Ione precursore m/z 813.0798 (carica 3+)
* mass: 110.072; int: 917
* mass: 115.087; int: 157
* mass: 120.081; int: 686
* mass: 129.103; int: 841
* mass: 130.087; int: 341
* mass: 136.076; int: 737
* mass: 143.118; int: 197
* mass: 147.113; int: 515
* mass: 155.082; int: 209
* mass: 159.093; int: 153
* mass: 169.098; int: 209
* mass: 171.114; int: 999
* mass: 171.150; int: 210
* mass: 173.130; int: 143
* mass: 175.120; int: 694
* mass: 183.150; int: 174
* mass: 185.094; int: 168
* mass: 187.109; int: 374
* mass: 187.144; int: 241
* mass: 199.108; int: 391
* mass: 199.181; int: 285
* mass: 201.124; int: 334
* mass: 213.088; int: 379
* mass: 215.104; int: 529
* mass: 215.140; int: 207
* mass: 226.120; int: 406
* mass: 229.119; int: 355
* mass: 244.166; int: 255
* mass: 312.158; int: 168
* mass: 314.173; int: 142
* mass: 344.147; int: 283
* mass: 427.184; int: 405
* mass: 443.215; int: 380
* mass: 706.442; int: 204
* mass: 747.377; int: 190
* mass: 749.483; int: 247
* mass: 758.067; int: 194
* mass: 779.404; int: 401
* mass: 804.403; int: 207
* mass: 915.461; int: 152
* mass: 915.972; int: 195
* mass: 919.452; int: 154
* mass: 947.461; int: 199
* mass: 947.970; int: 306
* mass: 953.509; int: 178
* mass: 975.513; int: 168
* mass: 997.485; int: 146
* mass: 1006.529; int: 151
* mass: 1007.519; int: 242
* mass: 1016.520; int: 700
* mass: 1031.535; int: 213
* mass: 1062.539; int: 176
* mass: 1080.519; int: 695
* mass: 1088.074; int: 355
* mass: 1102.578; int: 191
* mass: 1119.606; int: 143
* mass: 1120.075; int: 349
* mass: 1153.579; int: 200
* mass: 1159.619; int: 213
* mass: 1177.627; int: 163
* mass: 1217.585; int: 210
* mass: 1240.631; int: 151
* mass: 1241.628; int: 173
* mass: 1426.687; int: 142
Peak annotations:
mz,ion
171.114,a2
110.072,H immonium
136.076,Y immonium
1016.520,y9-CH4SO
1080.519,y9
175.120,y1
779.404,y20 3+
199.108,b2
1088.074,y19-CH4SO 2+
1120.075,y19 2+
947.970,b16 2+ M+1
1007.519,y17 2+
1217.585,y10
1153.579,y10-CH4SO
947.461,b16 2+
1062.539,y18-H2O 2+
975.513,y17-CH4SO 2+
314.173,int. LEA
Matches: {"TPPQLEALQELHPYM[+15.9949]EGAQLR": "90%"}
PTMs: oxidation on M15
Precursor error: +2.8 ppm
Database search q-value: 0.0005
Neutral mass: 2436.218 Da
Order taken from the database: P3-Q4, L5-L11, P13-E16, G17-L20

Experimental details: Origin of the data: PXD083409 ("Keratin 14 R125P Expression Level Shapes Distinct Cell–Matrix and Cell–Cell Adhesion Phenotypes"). The sample comes from Homo sapiens. Recorded for this sample: material: integrin adhesion complexes from keratinocytes; time: 72 h culture; extract: DTBP-crosslinked integrin adhesion complex isolation, in-gel trypsin digestion. The proteins underwent trypsin digestion. Acquisition was done on Q Exactive HF.